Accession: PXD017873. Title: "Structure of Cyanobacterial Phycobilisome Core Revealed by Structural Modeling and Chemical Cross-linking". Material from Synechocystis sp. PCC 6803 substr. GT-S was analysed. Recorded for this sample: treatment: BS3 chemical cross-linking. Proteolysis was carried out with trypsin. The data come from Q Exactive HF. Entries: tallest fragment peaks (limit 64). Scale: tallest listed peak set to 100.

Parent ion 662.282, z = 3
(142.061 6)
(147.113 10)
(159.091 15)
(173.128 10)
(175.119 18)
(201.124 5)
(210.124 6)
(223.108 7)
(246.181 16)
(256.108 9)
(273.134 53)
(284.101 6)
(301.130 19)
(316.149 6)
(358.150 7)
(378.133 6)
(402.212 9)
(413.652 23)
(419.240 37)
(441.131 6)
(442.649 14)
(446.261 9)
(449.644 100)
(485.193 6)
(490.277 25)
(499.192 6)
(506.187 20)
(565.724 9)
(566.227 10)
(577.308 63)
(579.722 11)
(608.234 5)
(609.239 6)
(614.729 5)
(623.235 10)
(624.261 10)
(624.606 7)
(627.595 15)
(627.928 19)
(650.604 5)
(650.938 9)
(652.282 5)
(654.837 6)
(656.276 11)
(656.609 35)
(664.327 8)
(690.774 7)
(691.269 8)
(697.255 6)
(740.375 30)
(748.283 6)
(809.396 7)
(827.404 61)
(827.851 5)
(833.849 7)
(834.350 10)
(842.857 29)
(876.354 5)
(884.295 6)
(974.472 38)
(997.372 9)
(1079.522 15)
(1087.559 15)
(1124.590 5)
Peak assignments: y1 +R (175.12); y3 +PF (419.24); y3 2+ (210.12); y4 +A (490.28); y5 +S (577.31); y6 +Y (740.38); y7 +S (827.40); y8 +F (974.47); y9 +L (1087.56); y14 2+ (842.86); b2 +NW (301.13); b3 +G (358.15); y3-NH3 (402.21); y7-H2O (809.40); y14-H2O 2+ (833.85); y14-NH3 2+ (834.35); b2-NH3 (284.10); a2 (273.13); precursor-H2O 3+ (656.28); precursor-NH3 3+ (656.61); imm(W) (159.09)
Ranked matches:
* NWGMQQDLFSYSAPFR, carrying a calcium ion in place of two protons (+37.947 Da) at an undetermined site [high, 90%]
Protein: Phycobiliprotein ApcE (apcE, Q55544)
Residues: 410-425
Organism: Synechocystis sp.
Measured neutral mass: 1983.824 Da